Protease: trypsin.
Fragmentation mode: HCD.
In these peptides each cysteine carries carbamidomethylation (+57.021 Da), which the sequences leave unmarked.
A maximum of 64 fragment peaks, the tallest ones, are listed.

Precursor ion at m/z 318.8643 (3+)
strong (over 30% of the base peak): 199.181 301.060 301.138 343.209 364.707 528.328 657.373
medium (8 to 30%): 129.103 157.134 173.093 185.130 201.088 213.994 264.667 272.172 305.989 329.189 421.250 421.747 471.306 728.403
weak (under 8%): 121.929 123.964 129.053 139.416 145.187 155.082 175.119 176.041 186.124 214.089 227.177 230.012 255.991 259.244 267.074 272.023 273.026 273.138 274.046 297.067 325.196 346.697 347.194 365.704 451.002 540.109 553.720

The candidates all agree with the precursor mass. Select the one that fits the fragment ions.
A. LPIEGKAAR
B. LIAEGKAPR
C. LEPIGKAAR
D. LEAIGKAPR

The answer is B. The number of matched b and y ions is 2 for A, 12 for B, 2 for C and 7 for D.

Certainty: very strong, 99%
Annotated peaks:
157.13	int IA-CO
173.09	int AE-CO
175.12	y1
185.13	int IA
186.12	int GK
199.18	a2
201.09	int AE
227.18	b2
264.67	y5(2+)
272.17	y2
329.19	y6(2+)
343.21	y3
364.71	y7(2+)
421.25	y8(2+)
471.31	y4
528.33	y5
657.37	y6
728.40	y7